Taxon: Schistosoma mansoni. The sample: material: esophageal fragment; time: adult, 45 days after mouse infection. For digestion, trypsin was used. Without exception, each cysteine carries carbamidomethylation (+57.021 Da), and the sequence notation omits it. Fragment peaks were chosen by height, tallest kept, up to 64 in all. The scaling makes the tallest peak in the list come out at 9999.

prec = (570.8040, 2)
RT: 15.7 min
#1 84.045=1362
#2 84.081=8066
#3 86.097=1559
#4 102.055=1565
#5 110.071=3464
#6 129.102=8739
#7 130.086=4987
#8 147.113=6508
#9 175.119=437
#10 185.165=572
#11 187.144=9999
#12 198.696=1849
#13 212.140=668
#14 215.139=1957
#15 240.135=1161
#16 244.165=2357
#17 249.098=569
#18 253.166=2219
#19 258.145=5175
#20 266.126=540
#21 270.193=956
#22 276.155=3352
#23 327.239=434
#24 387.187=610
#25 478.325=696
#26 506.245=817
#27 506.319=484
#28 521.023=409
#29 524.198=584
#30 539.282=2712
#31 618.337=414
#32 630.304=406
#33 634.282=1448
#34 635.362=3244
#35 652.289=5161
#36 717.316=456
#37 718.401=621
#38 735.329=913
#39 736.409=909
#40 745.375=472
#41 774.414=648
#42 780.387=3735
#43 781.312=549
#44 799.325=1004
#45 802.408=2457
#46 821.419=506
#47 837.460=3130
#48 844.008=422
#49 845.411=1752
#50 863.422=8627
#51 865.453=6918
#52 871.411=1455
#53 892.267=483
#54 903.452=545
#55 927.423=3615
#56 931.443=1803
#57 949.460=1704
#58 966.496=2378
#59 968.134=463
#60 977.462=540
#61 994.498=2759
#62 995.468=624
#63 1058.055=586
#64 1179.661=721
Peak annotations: 147.113 y1+ +K; 276.155 y2+ +E; 506.245 y4+ +TE; 871.411 y7+ +HVE; 270.193 b2+ +LR; 506.319 b4+ +HV; 635.362 b5+ +E; 736.409 b6+ +T; 865.453 b7+ +E; 994.498 b8+ +E; 129.102 y1-H2O+; 130.086 y1-NH3+; 258.145 y2-H2O+; 387.187 y3-H2O+; 253.166 b2-NH3+; 618.337 b5-NH3+; 718.401 b6-H2O+; 977.462 b8-NH3+; 478.325 a4+; 837.460 a7+; 966.496 a8+; 84.045 E-H2O immonium; 84.081 K-NH3 immonium; 86.097 L/I immonium; 102.055 E immonium; 110.071 H immonium
Putative peptide: LRHVETEEK [99%]
Mods: none | Chemical formula: C48H81N15O17 | Explained intensity: 54% | Bonds covered: 6 of 8 | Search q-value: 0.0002 | Neutral mass: 1139.593 Da | Order not fixed by the main ion series: L1-R2, H3-V4